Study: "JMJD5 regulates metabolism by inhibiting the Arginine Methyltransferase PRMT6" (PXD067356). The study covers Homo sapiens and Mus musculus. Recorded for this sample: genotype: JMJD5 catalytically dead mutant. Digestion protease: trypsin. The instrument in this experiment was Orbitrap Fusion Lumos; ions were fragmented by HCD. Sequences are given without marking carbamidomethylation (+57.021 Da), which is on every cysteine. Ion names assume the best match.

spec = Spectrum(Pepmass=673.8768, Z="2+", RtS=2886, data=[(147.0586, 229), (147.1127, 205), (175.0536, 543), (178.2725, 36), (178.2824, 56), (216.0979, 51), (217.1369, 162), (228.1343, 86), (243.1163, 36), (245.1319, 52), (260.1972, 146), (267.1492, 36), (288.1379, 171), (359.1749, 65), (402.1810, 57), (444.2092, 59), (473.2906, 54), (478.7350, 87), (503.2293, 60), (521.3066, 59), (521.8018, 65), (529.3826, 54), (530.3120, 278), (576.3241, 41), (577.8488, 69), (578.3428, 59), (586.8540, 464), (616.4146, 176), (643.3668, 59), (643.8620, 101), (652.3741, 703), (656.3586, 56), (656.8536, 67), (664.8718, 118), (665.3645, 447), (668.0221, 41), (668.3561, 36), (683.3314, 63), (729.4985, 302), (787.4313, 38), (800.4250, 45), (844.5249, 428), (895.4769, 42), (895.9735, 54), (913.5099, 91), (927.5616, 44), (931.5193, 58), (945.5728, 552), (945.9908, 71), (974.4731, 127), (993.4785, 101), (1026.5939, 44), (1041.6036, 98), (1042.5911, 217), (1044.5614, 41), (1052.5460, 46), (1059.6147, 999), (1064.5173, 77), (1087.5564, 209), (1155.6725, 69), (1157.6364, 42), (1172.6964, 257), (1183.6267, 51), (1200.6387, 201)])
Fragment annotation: 147.1127 y(1) +K, 260.1972 y(2) +L, 529.3826 y(4) +RI, 616.4146 y(5) +S, 729.4985 y(6) +L, 844.5249 y(7) +D, 945.5728 y(8) +T, 473.2906 y(8)++, 1059.6147 y(9) +N, 530.3120 y(9)++, 1172.6964 y(10) +I, 586.8540 y(10)++, 175.0536 b(1) +[Carbamyl]-M, 288.1379 b(2) +I, 402.1810 b(3) +N, 503.2293 b(4) +T, 974.4731 b(8), 1087.5564 b(9) +I, 1200.6387 b(10) +L, 927.5616 y(8)-H2O, 1041.6036 y(9)-H2O, 1042.5911 y(9)-NH3, 521.3066 y(9)-H2O++, 521.8018 y(9)-NH3++, 1155.6725 y(10)-NH3, 577.8488 y(10)-H2O++, 578.3428 y(10)-NH3++, 478.7350 b(8)-H2O++, 147.0586 a(1), 664.8718 prec-H2O++, 665.3645 prec-NH3++, 216.0979 internal NT, 228.1343 internal IN, 444.2092 internal INTD
Best hit: [Carbamyl]-MINTDLSRILK, 90%
Intensity explained: 74%; Backbone bonds with an ion: 10 of 10; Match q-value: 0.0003; Source protein: Large ribosomal subunit protein uL4 (RPL4, P36578); Neutral mass: 1345.739 Da; Residues whose order the peaks leave open: none